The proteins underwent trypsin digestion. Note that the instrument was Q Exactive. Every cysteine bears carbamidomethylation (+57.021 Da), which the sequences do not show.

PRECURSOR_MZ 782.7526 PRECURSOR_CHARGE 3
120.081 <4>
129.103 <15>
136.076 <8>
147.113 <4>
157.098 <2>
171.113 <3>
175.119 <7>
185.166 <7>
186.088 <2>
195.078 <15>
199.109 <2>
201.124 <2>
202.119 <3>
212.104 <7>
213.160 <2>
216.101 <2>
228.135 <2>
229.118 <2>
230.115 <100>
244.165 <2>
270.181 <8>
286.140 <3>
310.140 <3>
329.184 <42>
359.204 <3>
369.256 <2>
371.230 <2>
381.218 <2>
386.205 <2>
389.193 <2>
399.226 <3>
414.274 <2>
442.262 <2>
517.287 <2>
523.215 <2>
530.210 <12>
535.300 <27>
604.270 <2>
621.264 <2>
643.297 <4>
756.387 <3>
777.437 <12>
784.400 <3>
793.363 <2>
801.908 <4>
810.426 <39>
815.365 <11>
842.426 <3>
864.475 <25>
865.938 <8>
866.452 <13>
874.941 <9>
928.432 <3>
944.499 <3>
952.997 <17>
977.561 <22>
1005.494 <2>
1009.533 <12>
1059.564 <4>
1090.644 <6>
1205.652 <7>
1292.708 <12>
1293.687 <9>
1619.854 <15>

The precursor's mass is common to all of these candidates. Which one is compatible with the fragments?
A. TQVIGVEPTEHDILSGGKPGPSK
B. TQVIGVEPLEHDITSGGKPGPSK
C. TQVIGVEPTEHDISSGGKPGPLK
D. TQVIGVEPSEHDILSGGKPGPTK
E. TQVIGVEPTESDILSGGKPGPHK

Option: E; peptide: TQVIGVEPTESDILSGGKPGPHK. Matching b and y ions: 10 for A, 9 for B, 11 for C, 9 for D and 17 for E.

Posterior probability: 99%
Fragment annotation:
y1-H2O	129.103
y1	147.113
internal GV	157.098
internal IG	171.113
internal VI-CO	185.166
internal PT	199.109
internal LS	201.124
a2	202.119
b2-H2O	212.104
internal VI	213.160
internal QV	228.135
internal VE	229.118
b2	230.115
internal VIG	270.181
internal GVE	286.140
b3	329.184
internal ILSG	371.230
y3	381.218
internal PGPH	389.193
internal IGVE	399.226
a4	414.274
b4	442.262
internal PTESD	530.210
y5	535.300
internal PTESDI	643.297
y8	777.437
y16-NH3 2+	801.908
y16 2+	810.426
y9	864.475
y17-H2O 2+	865.938
y17 2+	874.941
y19 2+	952.997
y10	977.561
y20 2+	1009.533
y11	1090.644
y12	1205.652
y13	1292.708
y16	1619.854